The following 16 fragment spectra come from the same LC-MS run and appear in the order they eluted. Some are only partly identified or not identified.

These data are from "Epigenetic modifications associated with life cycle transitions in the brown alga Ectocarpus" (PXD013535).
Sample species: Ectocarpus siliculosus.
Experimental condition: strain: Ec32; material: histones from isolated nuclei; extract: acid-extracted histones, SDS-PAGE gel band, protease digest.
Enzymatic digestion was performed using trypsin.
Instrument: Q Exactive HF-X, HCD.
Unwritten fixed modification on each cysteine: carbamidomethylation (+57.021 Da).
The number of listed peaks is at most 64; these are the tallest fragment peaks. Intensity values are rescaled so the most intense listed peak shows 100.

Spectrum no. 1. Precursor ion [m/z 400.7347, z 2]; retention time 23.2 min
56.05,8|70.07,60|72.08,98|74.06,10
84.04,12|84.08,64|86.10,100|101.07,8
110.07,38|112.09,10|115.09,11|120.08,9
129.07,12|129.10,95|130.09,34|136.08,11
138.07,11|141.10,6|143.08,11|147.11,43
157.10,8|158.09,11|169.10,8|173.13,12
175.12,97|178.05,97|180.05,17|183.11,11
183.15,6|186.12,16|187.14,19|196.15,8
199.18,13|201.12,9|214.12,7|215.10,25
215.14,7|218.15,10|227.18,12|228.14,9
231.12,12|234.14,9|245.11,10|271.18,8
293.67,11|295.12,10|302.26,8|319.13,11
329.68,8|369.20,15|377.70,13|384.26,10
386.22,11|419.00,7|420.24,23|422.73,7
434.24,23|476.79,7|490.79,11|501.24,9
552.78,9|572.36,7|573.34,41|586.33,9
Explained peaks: Imm-V = 72.08; Imm-K-NH3 = 84.08; a2 = 101.07; b2 = 129.07; y1-H2O = 129.10; y1-NH3 = 130.09; y1 = 147.11; b3 = 228.14; y7 = 573.34
ID: AGVGAAAGVK, probable, 90%
Modifications: none; Backbone bonds with an ion: 3 of 9; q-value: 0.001; Order taken from the database: A1-G2, G4-V9

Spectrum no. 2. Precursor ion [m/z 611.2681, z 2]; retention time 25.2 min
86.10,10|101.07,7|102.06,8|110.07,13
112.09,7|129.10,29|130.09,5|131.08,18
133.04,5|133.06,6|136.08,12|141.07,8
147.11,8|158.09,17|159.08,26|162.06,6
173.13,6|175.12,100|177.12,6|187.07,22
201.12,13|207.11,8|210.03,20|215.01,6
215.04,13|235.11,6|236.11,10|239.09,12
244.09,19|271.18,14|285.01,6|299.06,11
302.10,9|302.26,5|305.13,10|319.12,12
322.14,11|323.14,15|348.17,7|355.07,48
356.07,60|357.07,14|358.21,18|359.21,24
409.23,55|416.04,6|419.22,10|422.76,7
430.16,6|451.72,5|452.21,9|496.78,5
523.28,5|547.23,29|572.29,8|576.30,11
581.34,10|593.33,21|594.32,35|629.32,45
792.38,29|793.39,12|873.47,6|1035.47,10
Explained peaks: Imm-Q = 101.07; Imm-E = 102.06; Imm-H = 110.07; Imm-R-NH3 = 112.09; Imm-Y = 136.08; y1-NH3 = 158.09; a2 = 159.08; y1 = 175.12; b2 = 187.07; b3 = 302.10; y3 = 409.23; b4 = 430.16; y7-NH3 2+ = 452.21; y4 = 572.29; y5 = 629.32; y6 = 792.38; y8 = 1035.47
ID: GEDQYGYPHR, secure, 99%
Modifications: none; Backbone bonds with an ion: 7 of 9; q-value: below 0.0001; Order taken from the database: G1-E2, P8-H9

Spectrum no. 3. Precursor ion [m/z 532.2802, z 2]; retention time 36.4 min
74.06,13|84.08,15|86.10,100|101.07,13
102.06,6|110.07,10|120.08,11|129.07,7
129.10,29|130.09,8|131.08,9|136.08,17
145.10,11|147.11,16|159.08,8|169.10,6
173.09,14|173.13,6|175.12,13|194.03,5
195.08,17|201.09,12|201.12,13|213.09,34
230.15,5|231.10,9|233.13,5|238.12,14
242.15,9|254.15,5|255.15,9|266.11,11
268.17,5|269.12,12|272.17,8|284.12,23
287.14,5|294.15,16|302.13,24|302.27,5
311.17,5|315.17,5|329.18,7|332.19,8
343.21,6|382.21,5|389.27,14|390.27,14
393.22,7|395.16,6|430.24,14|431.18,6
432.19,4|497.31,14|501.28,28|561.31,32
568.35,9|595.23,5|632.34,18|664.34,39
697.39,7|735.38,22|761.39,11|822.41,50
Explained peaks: Imm-L/I = 86.10; a2 = 101.07; b2 = 129.07; Imm-Y = 136.08; y1 = 175.12; b3 = 242.15; y2-NH3 = 255.15; y2 = 272.17; b4-H2O = 311.17; b4 = 329.18; y3 = 343.21; b5-H2O = 382.21; y4 = 430.24; y5 = 501.28; y6 = 664.34; y7 = 735.38; y8 = 822.41
ID: GAISAYASAPR, secure, 99%
Modifications: none; Backbone bonds with an ion: 9 of 10; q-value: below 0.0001; Order taken from the database: G1-A2

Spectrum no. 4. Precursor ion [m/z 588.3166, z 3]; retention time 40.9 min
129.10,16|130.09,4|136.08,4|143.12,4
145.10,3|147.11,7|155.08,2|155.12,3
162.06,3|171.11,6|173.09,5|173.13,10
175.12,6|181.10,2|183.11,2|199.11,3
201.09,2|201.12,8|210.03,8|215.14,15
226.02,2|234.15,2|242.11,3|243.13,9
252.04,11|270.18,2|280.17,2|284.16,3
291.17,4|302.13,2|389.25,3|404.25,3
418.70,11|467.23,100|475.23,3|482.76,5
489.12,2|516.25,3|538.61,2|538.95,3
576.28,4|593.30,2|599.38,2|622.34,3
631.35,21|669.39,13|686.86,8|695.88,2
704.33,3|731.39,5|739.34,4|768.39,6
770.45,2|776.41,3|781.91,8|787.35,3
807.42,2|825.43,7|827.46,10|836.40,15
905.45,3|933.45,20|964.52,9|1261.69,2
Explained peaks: y1-H2O = 129.10; y1-NH3 = 130.09; y1 = 147.11; a2 = 173.13; b2-H2O = 183.11; b2 = 201.12; y2 = 234.15; b3-H2O = 284.16; y3 = 291.17; int. TAE = 302.13; y4 = 404.25; y10 2+ = 482.76; int. PTVHGT = 593.30; y13-H2O 2+ = 622.34; y13 2+ = 631.35; y7 = 669.39; y14-H2O 2+ = 686.86; y15 2+ = 731.39; y16 2+ = 781.91; y17 2+ = 825.43; y9 = 827.46; y10 = 964.52; y13 = 1261.69
ID: LSTAEPTVHGTPPALGSK, secure, 99%
Modifications: none; Backbone bonds with an ion: 11 of 17; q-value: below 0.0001; Order taken from the database: A4-E5, P6-V8, G10-T11, P12-A14

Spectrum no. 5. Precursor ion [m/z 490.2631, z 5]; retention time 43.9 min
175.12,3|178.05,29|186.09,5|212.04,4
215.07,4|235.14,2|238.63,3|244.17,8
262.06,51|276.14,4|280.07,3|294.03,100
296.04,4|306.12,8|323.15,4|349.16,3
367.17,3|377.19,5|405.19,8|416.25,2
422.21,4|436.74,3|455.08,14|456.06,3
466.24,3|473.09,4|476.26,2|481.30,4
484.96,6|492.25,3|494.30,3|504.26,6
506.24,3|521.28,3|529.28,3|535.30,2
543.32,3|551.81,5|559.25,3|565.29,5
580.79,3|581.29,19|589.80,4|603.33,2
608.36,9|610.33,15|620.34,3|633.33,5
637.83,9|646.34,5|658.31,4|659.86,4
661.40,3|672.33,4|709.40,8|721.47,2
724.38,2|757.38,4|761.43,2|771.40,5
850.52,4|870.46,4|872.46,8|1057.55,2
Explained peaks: b2 = 186.09; y2 = 244.17; b3-NH3 = 306.12; b3 = 323.15; int. GHTA = 367.17; b4-NH3 = 405.19; y4 = 416.25; b4 = 422.21; y8 2+ = 436.74; y9-NH3 2+ = 492.25; b5-NH3 = 504.26; b5 = 521.28; y10 2+ = 529.28; y5-H2O = 535.30; b11-H2O 2+ = 580.79; b11-NH3 2+ = 581.29; b11 2+ = 589.80; b6-NH3 = 603.33; y6 = 610.33; b6 = 620.34; b12-NH3 2+ = 637.83; b12 2+ = 646.34; y7 = 709.40; b14 2+ = 724.38; y8 = 872.46; y10 = 1057.55
ID: QGHVVVATRDDLVGQYVGHTAPK, secure, 99%
Modifications: none; Backbone bonds with an ion: 14 of 22; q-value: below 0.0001; Order taken from the database: Q1-G2, A7-D11, G18-H19, T20-A21, P22-K23

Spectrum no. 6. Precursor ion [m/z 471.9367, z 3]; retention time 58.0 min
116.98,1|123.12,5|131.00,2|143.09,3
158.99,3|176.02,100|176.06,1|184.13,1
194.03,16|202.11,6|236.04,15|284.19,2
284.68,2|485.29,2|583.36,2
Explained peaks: b5 = 583.36
ID: RVLVDLPNFQGR, uncertain, 60%; alternatively another sequence or form, uncertain, 40%

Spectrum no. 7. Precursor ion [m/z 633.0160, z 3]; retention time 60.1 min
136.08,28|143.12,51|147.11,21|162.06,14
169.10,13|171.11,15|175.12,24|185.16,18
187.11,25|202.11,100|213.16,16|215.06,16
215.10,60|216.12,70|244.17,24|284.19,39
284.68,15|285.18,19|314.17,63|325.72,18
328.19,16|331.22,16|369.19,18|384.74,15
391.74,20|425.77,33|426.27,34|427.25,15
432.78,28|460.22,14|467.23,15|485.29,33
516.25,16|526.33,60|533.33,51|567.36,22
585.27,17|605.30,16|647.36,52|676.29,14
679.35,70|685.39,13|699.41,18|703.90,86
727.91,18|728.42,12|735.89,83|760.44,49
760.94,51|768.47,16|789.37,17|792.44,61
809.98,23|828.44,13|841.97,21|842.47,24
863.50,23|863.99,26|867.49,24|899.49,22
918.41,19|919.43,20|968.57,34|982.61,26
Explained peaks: y1 = 175.12; a2 = 187.11; b2 = 215.10; b3 = 314.17; int. DVL = 328.19; y2 = 331.22; b4 = 427.25; y12-CH4SO 2+ = 647.36; y12 2+ = 679.35; y13-CH4SO 2+ = 703.90; y13 2+ = 735.89; y14-CH4SO 2+ = 760.44; y14-CH4SO 2+ isotope = 760.94; y14 2+ = 792.44; y15-CH4SO 2+ = 809.98; y15 2+ = 841.97; y15 2+ isotope = 842.47; y16 2+ = 899.49
ID: VDVLINNAGIM(ox)AIPERR, probable, 90%
Modifications: oxidation on M11; Backbone bonds with an ion: 7 of 16; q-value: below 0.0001; Order taken from the database: N6-E15

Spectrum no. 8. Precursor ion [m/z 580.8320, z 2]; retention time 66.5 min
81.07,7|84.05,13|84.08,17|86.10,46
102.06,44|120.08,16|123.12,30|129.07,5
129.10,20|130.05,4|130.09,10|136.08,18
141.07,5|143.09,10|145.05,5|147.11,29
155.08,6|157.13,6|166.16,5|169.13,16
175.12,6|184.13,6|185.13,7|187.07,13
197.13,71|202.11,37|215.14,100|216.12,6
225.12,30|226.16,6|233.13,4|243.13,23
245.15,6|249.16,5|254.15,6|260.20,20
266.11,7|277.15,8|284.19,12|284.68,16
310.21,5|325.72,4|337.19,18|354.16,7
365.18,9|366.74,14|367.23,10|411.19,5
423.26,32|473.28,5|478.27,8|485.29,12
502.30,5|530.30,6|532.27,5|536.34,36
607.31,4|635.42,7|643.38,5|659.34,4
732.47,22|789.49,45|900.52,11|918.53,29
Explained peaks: Imm-E-H2O = 84.05; Imm-K-NH3 = 84.08; Imm-L/I = 86.10; a1 = 102.06; y1-H2O = 129.10; y1-NH3 = 130.09; Imm-Y = 136.08; y1 = 147.11; int. GP = 155.08; int. PV-CO = 169.13; int. EG = 187.07; int. PV = 197.13; a2 = 215.14; b2-H2O = 225.12; b2 = 243.13; int. LY-CO = 249.16; int. GPV = 254.15; y2 = 260.20; int. LY = 277.15; int. PVL = 310.21; b3-H2O = 354.16; y6 2+ = 366.74; int. GPVL = 367.23; b4-H2O = 411.19; y3 = 423.26; int. PVLY = 473.28; y4 = 536.34; b6-H2O = 607.31; y5 = 635.42; y6 = 732.47; y7 = 789.49; y8-H2O = 900.52; y8 = 918.53
ID: ELEGPVLYLK, secure, 99%
Modifications: none; Backbone bonds with an ion: 8 of 9; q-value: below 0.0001; Order taken from the database: E1-L2

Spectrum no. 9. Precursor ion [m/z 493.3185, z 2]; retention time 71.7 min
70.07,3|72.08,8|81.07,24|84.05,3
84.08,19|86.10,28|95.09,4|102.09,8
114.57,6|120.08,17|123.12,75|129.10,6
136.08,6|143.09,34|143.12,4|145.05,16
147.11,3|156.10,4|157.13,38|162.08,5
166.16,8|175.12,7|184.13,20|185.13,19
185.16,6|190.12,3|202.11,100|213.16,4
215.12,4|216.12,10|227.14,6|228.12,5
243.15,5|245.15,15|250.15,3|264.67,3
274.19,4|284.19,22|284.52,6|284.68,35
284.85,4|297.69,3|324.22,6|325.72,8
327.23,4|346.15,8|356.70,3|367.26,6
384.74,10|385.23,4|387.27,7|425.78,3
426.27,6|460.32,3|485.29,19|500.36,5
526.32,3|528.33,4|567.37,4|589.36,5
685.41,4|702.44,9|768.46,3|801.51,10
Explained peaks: Imm-V = 72.08; Imm-E-H2O = 84.05; Imm-K-NH3 = 84.08; Imm-L/I = 86.10; y1-H2O = 129.10; y1 = 147.11; a2 = 157.13; b2 = 185.13; y4 = 460.32; b5 = 526.32; y5 = 589.36; y6-NH3 = 685.41; y6 = 702.44; y7 = 801.51
ID: AIVLESLLK, secure, 99%
Modifications: none; Backbone bonds with an ion: 5 of 8; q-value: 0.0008; Order taken from the database: A1-I2, S6-L8

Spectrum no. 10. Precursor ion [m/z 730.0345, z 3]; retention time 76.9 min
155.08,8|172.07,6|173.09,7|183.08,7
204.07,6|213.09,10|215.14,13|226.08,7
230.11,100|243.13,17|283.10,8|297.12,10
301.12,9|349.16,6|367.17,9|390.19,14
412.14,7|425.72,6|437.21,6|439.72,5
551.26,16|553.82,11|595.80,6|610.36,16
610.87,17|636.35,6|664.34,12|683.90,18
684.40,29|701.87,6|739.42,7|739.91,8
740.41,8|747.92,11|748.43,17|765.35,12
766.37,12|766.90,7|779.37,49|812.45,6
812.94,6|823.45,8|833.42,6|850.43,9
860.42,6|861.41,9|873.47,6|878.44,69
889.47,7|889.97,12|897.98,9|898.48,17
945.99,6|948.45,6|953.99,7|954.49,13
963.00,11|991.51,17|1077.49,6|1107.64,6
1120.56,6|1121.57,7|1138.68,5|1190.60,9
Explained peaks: a2 = 173.09; b2-H2O = 183.08; b3-H2O = 297.12; y10 2+ = 595.80; y12 2+ = 701.87; y7 = 833.42; y15 2+ = 873.47; y8 = 948.45; y9 = 1077.49; y10 = 1190.60
ID: EANQTLELVLEDHM(ox)AAFLK, probable, 90%
Modifications: oxidation on M14; Backbone bonds with an ion: 6 of 18; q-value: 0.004; Order taken from the database: E1-Q4, T5-E7, L8-V9, H13-K19

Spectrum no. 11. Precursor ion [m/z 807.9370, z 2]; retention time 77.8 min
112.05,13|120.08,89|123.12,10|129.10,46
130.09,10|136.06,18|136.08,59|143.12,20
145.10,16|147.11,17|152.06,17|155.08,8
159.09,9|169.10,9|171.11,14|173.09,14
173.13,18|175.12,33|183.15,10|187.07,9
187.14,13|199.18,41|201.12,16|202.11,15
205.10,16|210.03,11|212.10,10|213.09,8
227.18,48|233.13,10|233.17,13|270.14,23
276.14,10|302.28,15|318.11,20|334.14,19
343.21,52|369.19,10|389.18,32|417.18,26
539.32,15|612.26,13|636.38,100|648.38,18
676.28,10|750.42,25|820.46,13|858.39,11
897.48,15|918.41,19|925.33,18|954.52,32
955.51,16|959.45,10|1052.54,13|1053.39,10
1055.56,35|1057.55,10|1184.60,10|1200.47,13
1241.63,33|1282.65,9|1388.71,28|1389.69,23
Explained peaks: Imm-F = 120.08; int. PA = 169.10; y1 = 175.12; int. GE = 187.07; a2 = 199.18; int. FG = 205.10; int. NP = 212.10; b2 = 227.18; int. FGE = 334.14; y3 = 343.21; y6 = 636.38; y7 = 750.42; y9 = 954.52; y10 = 1055.56; y11 = 1184.60; y12 = 1241.63; y13 = 1388.71
ID: LLFGETGFNPPVPAR, secure, 99%
Modifications: none; Backbone bonds with an ion: 9 of 14; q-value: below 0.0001; Order taken from the database: G7-F8, P10-V12, P13-A14

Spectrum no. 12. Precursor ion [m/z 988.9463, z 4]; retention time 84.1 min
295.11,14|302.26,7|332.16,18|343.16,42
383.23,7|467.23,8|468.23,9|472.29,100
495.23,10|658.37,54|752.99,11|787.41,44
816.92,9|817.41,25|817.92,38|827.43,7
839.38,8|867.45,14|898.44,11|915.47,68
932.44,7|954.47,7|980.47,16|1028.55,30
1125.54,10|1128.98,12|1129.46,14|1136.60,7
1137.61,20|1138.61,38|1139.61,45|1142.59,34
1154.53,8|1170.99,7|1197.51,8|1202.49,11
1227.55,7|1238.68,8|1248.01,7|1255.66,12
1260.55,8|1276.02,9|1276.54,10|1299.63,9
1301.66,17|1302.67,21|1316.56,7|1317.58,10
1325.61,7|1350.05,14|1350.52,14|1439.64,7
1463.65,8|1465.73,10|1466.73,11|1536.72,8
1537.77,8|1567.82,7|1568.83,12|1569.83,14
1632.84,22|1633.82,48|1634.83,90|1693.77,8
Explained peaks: b2 = 295.11; y4 = 472.29; y5 = 658.37; y6 = 787.41; y7-NH3 = 898.44; y7 = 915.47; y8 = 1028.55; y9 = 1142.59; y10 = 1255.66; b22 2+ = 1276.02; b12 = 1439.64
ID: MYPLGFKEWGDDM(ox)KFDASDEDGM(ox)INLQEWPTVR, probable, 85%; alternatively another sequence or form, outside chance, 15%
Modifications: oxidation on M13 and oxidation on M23; Backbone bonds with an ion: 10 of 32; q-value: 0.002; Order taken from the database: M1-Y2, P3-D12, M13-G22, P30-R33

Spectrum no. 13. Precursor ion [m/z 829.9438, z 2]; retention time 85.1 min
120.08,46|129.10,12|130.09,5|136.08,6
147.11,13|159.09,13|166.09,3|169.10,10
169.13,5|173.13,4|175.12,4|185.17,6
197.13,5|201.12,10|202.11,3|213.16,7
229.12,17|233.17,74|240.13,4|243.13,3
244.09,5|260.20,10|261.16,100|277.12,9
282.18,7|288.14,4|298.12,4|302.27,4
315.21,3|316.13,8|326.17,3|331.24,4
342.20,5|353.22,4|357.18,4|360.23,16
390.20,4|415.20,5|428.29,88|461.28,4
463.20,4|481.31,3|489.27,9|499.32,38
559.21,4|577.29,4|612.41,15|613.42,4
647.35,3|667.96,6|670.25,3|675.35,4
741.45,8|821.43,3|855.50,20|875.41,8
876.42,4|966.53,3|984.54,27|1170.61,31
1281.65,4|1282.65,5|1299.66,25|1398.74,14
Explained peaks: Imm-F = 120.08; y1-H2O = 129.10; y1-NH3 = 130.09; y1 = 147.11; Imm-W = 159.09; int. AP = 169.10; int. LV-CO = 185.17; int. VE-CO = 201.12; int. LV = 213.16; int. VE = 229.12; a2 = 233.17; int. APA = 240.13; int. EI = 243.13; int. EN = 244.09; y2 = 260.20; b2 = 261.16; int. IAP = 282.18; int. EW-CO = 288.14; int. EW-H2O = 298.12; int. EW = 316.13; y3 = 331.24; int. LVE = 342.20; int. IAPA = 353.22; int. NEI = 357.18; b3 = 360.23; int. VEW = 415.20; y4 = 428.29; a4 = 461.28; b4 = 489.27; y5 = 499.32; y10-NH3 2+ = 577.29; y6 = 612.41; a5 = 647.35; b5 = 675.35; y7 = 741.45; p-NH3 2+ = 821.43; y8 = 855.50; y9-H2O = 966.53; y9 = 984.54; y10 = 1170.61; y11-H2O = 1281.65; y11 = 1299.66; y12 = 1398.74
ID: FLVEWENEIAPAIK, secure, 99%
Modifications: none; Backbone bonds with an ion: 12 of 13; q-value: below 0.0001; Order taken from the database: F1-L2

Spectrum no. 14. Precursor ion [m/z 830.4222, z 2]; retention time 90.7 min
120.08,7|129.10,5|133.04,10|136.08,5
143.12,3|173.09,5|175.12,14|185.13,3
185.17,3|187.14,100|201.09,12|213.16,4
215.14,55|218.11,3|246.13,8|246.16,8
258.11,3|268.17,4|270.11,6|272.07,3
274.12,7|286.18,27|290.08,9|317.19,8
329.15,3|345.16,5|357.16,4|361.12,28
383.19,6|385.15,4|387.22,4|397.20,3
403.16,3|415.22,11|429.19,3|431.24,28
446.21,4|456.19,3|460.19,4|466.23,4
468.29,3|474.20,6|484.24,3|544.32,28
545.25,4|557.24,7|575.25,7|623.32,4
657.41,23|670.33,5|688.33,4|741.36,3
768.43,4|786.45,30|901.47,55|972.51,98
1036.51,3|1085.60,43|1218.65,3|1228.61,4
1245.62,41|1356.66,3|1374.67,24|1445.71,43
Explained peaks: Imm-C(cam) = 133.04; int. AE-CO = 173.09; y1 = 175.12; int. IA = 185.13; a2 = 187.14; int. AE = 201.09; b2 = 215.14; int. CL-CO = 246.13; y2 = 246.16; b3-H2O = 268.17; int. EC-H2O = 272.07; int. CL = 274.12; b3 = 286.18; int. EC = 290.08; y3 = 317.19; int. CLA = 345.16; int. AEC = 361.12; int. ECL-H2O = 385.15; a4 = 387.22; int. ECL = 403.16; b4 = 415.22; y4 = 431.24; int. IAEC = 474.20; y5 = 544.32; b5-H2O = 557.24; b5 = 575.25; y11 2+ = 623.32; y6 = 657.41; b6-H2O = 670.33; b6 = 688.33; b7-H2O = 741.36; y7-H2O = 768.43; y7 = 786.45; y8 = 901.47; y9 = 972.51; y10 = 1085.60; y11 = 1245.62; y12-H2O = 1356.66; y12 = 1374.67; y13 = 1445.71
ID: TIAECLADEIINAAR, secure, 99%
Modifications: only the fixed ones; Backbone bonds with an ion: 13 of 14; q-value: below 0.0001; Order taken from the database: T1-I2

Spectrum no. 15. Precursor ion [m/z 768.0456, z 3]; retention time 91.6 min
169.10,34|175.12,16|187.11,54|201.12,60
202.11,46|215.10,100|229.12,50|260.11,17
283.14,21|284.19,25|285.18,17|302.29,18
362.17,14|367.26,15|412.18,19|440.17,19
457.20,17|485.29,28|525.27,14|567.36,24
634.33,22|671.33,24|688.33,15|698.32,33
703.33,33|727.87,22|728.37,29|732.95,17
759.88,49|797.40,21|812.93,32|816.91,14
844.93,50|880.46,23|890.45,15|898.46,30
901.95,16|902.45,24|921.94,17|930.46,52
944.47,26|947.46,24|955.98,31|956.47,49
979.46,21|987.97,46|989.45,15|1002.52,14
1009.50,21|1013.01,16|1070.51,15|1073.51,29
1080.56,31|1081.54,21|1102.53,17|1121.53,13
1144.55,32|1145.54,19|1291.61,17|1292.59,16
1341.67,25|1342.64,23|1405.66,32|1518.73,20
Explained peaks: a2 = 187.11; b2 = 215.10; y11-CH4SO 2+ = 671.33; y5 = 698.32; y11 2+ = 703.33; y12-CH4SO 2+ = 727.87; y12-CH4SO 2+ isotope = 728.37; y12 2+ = 759.88; y6 = 797.40; y14-CH4SO 2+ = 812.93; y14 2+ = 844.93; y16-CH4SO 2+ = 898.46; y15 2+ = 901.95; y15 2+ isotope = 902.45; y16-NH3 2+ = 921.94; y16 2+ = 930.46; y7 = 944.47; y17-CH4SO 2+ = 955.98; y17-CH4SO 2+ isotope = 956.47; y17-NH3 2+ = 979.46; y17 2+ = 987.97; y8 = 1073.51; y9 = 1144.55; y10 = 1291.61; y11 = 1405.66; y12 = 1518.73
ID: VDLDGNGLINFAEFVTM(ox)M(ox)RK, secure, 99%
Modifications: oxidation on M17 and oxidation on M18; Backbone bonds with an ion: 13 of 19; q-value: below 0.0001; Order taken from the database: V1-D2, G7-L8, T16-K20

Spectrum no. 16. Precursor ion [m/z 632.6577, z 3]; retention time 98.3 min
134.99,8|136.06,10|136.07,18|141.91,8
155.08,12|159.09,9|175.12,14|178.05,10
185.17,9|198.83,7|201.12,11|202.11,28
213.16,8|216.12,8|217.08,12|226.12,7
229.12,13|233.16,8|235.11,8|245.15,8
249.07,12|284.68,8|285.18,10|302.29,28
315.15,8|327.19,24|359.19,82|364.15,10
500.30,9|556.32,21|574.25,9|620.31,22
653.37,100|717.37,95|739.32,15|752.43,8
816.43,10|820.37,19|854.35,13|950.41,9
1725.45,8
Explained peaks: y1 = 175.12; a2 = 201.12; int. PGA = 226.12; b2 = 229.12; y7-CH4SO 2+ = 327.19; y7 2+ = 359.19; int. FSE = 364.15; y6-CH4SO = 556.32; y6 = 620.31; y7-CH4SO = 653.37; y7 = 717.37; y8 = 816.43; b7 = 820.37
ID: IDIDFSEFIVPGAAVM(ox)R, probable, 90%
Modifications: oxidation on M16; Backbone bonds with an ion: 6 of 16; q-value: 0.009; Order taken from the database: I1-D2, I3-E7, F8-I9, G12-M16